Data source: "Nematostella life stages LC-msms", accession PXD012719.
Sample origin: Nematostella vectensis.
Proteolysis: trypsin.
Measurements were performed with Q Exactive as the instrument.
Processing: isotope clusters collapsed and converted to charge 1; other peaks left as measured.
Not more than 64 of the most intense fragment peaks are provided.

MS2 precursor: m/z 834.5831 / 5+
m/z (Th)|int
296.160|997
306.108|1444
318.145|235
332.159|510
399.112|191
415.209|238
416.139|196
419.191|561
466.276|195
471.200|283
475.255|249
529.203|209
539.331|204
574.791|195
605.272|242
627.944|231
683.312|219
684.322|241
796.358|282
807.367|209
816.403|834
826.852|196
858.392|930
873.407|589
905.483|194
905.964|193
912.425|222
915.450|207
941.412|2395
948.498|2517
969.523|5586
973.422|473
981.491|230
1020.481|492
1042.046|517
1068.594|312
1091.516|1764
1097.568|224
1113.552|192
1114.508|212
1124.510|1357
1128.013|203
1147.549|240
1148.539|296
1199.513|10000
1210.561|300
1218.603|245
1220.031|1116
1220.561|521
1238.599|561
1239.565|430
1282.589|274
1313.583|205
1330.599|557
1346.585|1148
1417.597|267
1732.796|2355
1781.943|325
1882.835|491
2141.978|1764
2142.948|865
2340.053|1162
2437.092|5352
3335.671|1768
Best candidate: GNDEVFVVHAFDPYAAPPTPYPYGFAFPEDWEQHMK
Match confidence: fairly confident
Chemical formula: C198H262N44O55S; Precursor error: +0.3 ppm; Matched intensity: 53%; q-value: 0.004; Protein match: UspA domain-containing protein (NEMVEDRAFT_v1g240837, A7RUT2); Location: 36-71; Precursor neutral mass: 4167.879 Da
Ion assignments:
PPT internal: 296.160
PYG internal: 318.145
PYA internal: 332.159
b4-NH3: 399.112
y3: 415.209
b4: 416.139
HAFD internal: 471.200
EVFV internal: 475.255
y15+++: 627.944
y6: 858.392
y15++: 941.412
y7: 973.422
y9: 1199.513
y20-NH3++: 1210.561
b12-NH3: 1313.583
b12: 1330.599
y10: 1346.585
y11: 1417.597
b16: 1732.796
y17: 2141.978
y19: 2340.053
y20: 2437.092